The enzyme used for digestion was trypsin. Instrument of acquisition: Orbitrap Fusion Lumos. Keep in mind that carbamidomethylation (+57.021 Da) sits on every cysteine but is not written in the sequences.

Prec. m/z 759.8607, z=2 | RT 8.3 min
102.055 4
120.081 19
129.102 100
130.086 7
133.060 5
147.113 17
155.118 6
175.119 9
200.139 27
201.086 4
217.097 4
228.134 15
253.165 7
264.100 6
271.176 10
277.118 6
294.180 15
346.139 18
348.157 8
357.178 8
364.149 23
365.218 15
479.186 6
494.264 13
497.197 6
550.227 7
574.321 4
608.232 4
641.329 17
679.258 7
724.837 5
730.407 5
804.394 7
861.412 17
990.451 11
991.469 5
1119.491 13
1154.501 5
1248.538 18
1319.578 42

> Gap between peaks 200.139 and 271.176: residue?
Measured gap 71.037 versus residue mass 71.037: a match to alanine (A).

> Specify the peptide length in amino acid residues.
The peptide has 13 residues.

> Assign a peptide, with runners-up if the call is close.
1) AKAEEEGYFEAFK	99%

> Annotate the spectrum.
  102.055 imm. E
  120.081 imm. F
  129.102 y1-H2O+
  130.086 y1-NH3+
  147.113 y1+
  200.139 b2+
  201.086 internal AE
  253.165 b3-H2O+
  271.176 b3+
  277.118 internal FE
  294.180 y2+
  348.157 internal FEA
  365.218 y3+
  494.264 y4+
  641.329 y5+
  804.394 y6+
  861.412 y7+
  990.451 y8+
  1119.491 y9+
  1154.501 b10+
  1248.538 y10+
  1319.578 y11+